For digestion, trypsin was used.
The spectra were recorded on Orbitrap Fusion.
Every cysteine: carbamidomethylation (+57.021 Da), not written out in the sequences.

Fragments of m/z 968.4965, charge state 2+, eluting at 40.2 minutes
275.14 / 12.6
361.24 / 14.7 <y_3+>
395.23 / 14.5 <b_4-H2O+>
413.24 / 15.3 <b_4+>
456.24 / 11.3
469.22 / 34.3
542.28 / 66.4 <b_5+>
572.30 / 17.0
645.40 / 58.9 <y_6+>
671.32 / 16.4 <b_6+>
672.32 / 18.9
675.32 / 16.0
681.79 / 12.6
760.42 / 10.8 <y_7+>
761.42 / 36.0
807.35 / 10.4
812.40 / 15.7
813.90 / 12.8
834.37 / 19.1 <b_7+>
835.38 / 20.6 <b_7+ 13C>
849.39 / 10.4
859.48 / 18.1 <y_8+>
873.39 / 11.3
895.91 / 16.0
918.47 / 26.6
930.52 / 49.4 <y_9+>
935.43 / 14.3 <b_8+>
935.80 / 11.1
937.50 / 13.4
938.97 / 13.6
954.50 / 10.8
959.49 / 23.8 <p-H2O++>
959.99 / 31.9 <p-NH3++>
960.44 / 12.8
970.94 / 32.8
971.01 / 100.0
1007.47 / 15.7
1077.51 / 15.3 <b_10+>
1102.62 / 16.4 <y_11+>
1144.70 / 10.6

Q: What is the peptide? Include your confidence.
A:
#1 TPTIEEYTAAVDGINLTK - 99%

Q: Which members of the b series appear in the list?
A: b4, b5, b6, b7, b8 and b10.

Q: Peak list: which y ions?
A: y3, y6, y7, y8, y9 and y11.

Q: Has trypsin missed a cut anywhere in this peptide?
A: There are none.